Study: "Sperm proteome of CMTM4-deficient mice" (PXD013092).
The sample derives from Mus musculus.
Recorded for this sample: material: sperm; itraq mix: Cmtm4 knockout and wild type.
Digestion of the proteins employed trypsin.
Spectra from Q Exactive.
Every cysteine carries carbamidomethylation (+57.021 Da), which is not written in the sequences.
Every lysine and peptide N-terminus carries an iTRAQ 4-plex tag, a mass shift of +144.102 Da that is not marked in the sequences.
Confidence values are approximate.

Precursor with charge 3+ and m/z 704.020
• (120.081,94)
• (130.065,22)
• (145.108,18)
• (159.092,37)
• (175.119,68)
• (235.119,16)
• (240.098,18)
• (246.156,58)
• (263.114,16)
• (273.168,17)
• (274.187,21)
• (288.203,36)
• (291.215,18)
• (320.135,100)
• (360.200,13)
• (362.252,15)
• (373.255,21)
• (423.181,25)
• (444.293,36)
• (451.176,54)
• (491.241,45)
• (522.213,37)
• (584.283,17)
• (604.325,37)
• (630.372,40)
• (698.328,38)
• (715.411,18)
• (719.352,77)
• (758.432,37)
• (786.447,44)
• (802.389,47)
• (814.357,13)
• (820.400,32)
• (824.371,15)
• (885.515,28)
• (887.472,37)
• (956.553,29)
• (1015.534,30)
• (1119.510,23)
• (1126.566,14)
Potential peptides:
* QSMLDTFQQEQWAVVR (99%)
PTMs: only the fixed ones; Calculated monoisotopic mass: 2109.0435 Da; Share of listed intensity explained: 53%; Cleavages seen: 14 of 15; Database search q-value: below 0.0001; Observed mass: 2109.038 Da; Order not fixed by the main ion series: F7-Q8
Peaks accounted for: 120.081 [immonium F] | 145.108 [whole tag] | 159.092 [immonium W] | 175.119 [y_1] | 273.168 [b_1] | 274.187 [y_2] | 360.200 [b_2] | 373.255 [y_3] | 444.293 [y_4] | 491.241 [b_3] | 604.325 [b_4] | 630.372 [y_5] | 719.352 [b_5] | 758.432 [y_6] | 802.389 [b_6-H2O] | 820.400 [b_6] | 887.472 [y_7] | 1015.534 [y_8] | 1126.566 [y_9-NH3]